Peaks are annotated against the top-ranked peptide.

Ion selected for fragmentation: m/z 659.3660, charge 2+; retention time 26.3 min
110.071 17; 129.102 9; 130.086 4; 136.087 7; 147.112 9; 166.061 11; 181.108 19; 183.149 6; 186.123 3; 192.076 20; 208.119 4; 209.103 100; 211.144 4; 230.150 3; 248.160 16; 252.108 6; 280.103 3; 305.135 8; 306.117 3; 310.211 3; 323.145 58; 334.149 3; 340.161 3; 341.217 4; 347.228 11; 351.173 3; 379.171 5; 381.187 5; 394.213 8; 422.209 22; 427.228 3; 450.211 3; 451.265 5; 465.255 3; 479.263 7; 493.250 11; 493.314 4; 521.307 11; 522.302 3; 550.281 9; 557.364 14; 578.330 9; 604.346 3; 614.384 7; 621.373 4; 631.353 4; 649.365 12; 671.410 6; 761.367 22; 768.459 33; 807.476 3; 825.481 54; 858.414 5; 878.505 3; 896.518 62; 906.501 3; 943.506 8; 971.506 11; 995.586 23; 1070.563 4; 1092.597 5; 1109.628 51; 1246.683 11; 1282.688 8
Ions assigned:
y1	147.11
y2	248.16
y3	347.23
y5	557.36
y6	614.38
y7	671.41
y8	768.46
y9	825.48
y10	896.52
y11	995.59
y12	1109.63
y13	1246.68
b2	209.10
b3	323.15
b4	422.21
b5	493.25
b9	761.37
b9 2+	381.19
b10	858.41
b11	971.51
b12	1070.56
y1-H2O	129.10
y1-NH3	130.09
y2-H2O	230.15
y9-H2O	807.48
y10-H2O	878.51
y12-NH3	1092.60
b3-H2O	305.14
b3-NH3	306.12
a2	181.11
a5	465.26
a11	943.51
internal-PI-CO	183.15
internal-PI	211.14
internal-HN	252.11
internal-PIV	310.21
internal-PGGPIV	521.31
Imm-H	110.07
Match: AHNVAGPGGPIVTK
P(correct): 0.99
Formula: C58H96N18O17 | Monoisotopic mass: 1316.7201 Da | Matched intensity: 81% | Backbone bonds with an ion: 13 of 13 | Protein's organism: Mus musculus | Precursor neutral mass: 1316.717 Da | Order not shown by the fragments: none

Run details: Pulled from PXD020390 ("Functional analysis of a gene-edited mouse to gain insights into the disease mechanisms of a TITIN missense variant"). Sample from Mus musculus. Conditions of this sample: material: heart. Proteolysis: trypsin. Instrument | Q Exactive.